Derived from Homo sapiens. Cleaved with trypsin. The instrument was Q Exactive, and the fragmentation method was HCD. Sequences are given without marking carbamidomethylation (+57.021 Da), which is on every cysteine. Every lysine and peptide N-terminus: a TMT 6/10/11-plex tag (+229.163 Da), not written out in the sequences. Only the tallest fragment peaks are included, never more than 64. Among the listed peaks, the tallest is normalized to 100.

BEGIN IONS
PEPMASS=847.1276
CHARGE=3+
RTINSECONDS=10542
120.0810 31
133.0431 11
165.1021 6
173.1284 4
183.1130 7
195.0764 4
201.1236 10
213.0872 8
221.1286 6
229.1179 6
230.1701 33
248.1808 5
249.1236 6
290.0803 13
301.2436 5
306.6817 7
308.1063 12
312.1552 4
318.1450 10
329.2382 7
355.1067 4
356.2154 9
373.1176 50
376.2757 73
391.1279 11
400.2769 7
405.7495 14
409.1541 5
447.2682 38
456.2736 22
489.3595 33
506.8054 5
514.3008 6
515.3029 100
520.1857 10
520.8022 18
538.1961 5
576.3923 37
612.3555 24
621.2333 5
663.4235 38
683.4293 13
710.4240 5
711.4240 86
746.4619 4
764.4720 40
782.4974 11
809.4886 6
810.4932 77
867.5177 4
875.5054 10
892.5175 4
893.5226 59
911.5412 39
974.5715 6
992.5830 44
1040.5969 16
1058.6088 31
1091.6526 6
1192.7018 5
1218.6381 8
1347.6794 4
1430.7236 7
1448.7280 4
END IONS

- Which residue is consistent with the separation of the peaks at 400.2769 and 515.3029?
  The residue matching the gap of 115.0260 is aspartate (D), residue mass 115.0269.

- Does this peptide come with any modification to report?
  The answer is no.

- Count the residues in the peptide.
  It has 19 residues.

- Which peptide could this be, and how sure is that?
  VADPVVTFCETVVETSSLK
ID confidence: confident
Alternatives: nothing close

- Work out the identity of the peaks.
  b3 515.3029
b5 711.4240
b6 810.4932
y1 376.2757
y6 893.5226
internal-CET-H2O 373.1176
y7 992.5830
y5 764.4720
b7 911.5412
y4 663.4235
y3 576.3923
y2 489.3595
cleaved tag 230.1701
b8 1058.6088
imm F 120.0810
b4 612.3555
b8-H2O 1040.5969
internal-CE 290.0803
a5 683.4293
internal-FC 308.1063
a6 782.4974
imm C(cam) 133.0431
internal-CET 391.1279
y6-H2O 875.5054
internal-VT 201.1236
b9 1218.6381
internal-DP 213.0872
b2 400.2769
b1 329.2382
b11-H2O 1430.7236
internal-VT-H2O 183.1130
internal-TF 249.1236
internal-VE 229.1179
internal-TF-CO 221.1286
y7-H2O 974.5715
y8 1091.6526
y9 1192.7018
internal-TFC 409.1541
a1 301.2436
internal-TFCE 538.1961
b10 1347.6794
y5-H2O 746.4619
internal-VT-CO 173.1284
internal-DPV 312.1552
b11 1448.7280

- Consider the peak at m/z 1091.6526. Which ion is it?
  Ion: y8. m/z: 1091.6526. Corresponds to the last 8 residues (VVETSSLK), charge 1+.

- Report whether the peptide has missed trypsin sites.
  Missed sites: 0.